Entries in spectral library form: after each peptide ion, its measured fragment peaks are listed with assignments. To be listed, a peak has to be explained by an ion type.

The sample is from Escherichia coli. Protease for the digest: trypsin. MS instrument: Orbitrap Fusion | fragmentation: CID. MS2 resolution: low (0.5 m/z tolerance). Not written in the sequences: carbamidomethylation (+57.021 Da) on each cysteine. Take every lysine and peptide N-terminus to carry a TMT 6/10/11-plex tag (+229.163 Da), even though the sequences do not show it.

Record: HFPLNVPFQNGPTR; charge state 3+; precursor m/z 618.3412
367.24  3 "b1"
373.12  4 "y3"
419.94  75 "b5++"
430.13  4 "y4"
459.01  93 "y8++"
469.21  100 "b6++"
508.17  7 "y9++"
514.20  7 "b2"
544.18  6 "y5"
565.23  7 "y10++"
591.47  4 "b8++"
672.38  7 "y6"
712.44  3 "b10++"
819.33  5 "y7"
838.43  10 "b5"
916.40  91 "y8"
937.50  35 "b6"
1129.57  3 "y10"
Chance of being right: 99%

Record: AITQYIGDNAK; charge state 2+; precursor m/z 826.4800
301.19  16 "b1"
376.21  22 "y1"
414.24  25 "b2"
561.43  99 "y3"
643.33  33 "b4"
644.15  15 "b4 isotope"
676.41  11 "y4"
733.49  86 "y5"
806.39  61 "b5"
817.87  60 "prec-H2O++"
846.43  33 "y6"
919.57  58 "b6"
1009.56  36 "y7"
1091.56  100 "b8"
1092.52  16 "b8 isotope"
1120.52  12 "y8-NH3"
1121.53  11 "y8-NH3 isotope"
1137.45  21 "y8"
1205.54  13 "b9"
1238.61  54 "y9"
1239.56  15 "y9 isotope"
1276.60  18 "b10"
1351.64  23 "y10"
Chance of being right: 99%